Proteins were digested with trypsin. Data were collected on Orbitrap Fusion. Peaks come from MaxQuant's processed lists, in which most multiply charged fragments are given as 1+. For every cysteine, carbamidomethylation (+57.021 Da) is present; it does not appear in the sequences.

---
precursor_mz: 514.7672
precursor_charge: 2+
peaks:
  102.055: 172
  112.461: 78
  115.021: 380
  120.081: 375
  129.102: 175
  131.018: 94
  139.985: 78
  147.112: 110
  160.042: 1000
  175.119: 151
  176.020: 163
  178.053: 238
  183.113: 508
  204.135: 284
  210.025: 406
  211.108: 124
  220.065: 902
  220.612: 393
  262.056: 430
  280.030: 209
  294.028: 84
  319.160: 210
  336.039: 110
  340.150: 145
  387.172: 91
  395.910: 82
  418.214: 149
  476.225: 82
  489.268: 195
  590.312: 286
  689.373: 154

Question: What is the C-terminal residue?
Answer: Lysine, i.e. K.

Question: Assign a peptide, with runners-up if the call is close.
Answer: [Gln->pyro-Glu]-QVEVTGLDGK
Probability correct: 0.99

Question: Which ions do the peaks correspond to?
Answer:
* 147.112 = y(1)+
* 204.135 = y(2)+
* 319.160 = y(3)+
* 489.268 = y(5)+
* 590.312 = y(6)+
* 689.373 = y(7)+
* 211.108 = b(2)+
* 340.150 = b(3)+
* 129.102 = y(1)-H2O+
* 183.113 = a(2)+
* 102.055 = imm(E)

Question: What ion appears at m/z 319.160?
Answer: Ion y(3)+ is the peak at m/z 319.160: the last 3 residues (DGK), charge 1+.

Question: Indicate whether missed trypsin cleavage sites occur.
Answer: The peptide contains none.

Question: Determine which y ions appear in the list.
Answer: y1, y2, y3, y5, y6 and y7.